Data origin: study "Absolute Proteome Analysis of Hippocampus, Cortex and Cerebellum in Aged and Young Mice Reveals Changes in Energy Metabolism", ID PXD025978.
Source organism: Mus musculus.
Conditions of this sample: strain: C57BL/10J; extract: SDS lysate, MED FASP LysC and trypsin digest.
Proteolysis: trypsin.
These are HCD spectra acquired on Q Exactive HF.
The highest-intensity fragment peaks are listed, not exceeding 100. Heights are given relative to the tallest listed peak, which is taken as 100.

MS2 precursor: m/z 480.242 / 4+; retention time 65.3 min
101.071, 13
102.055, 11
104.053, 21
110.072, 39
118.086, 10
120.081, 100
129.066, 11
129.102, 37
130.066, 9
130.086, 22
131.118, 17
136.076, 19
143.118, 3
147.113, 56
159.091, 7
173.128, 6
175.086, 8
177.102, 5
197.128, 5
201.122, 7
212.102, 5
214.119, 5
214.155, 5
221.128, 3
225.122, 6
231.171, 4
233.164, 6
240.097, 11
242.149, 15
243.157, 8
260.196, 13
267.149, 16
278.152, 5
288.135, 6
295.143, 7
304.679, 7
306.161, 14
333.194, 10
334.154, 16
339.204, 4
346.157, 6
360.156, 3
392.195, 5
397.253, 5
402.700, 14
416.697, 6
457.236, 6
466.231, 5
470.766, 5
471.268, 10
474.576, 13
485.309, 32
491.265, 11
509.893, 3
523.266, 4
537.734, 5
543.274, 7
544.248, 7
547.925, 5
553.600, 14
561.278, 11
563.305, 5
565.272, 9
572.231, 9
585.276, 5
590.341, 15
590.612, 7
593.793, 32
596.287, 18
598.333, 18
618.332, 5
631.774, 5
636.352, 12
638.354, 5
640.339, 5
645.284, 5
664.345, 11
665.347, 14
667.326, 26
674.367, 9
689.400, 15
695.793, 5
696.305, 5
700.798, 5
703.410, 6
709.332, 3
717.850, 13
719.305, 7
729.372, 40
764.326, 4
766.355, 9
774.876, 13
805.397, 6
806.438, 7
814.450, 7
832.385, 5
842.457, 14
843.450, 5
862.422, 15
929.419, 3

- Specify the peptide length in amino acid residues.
  It contains 15 residues.

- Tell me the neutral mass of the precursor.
  That works out to 1916.939 Da: (m/z − 1.00728) × 4.

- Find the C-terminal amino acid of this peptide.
  Lysine, i.e. K.

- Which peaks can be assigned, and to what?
  147.113 = y(1); 260.196 = y(2); 397.253 = y(3); 640.339 = y(5); 214.119 = y(5) 3+; 929.419 = y(7); 543.274 = y(8) 2+; 593.793 = y(9) 2+; 667.326 = y(10) 2+; 717.850 = y(11) 2+; 774.876 = y(12) 2+; 242.149 = b(2); 129.102 = y(1)-H2O; 130.086 = y(1)-NH3; 585.276 = y(9)-NH3 2+; 709.332 = y(11)-NH3 2+; 766.355 = y(12)-NH3 2+; 225.122 = b(2)-NH3; 214.155 = a(2); 101.071 = imm Q; 102.055 = imm E; 110.072 = imm H; 120.081 = imm F; 159.091 = imm W

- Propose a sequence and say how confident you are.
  {"IQQNTFTRWCNEHLK": 0.99}

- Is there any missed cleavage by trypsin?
  missed=1; after R8.

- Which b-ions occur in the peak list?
  b2.

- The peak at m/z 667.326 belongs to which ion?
  What appears at m/z 667.326 is y(10) 2+, namely the last 10 residues (FTRWCNEHLK), charge 2+.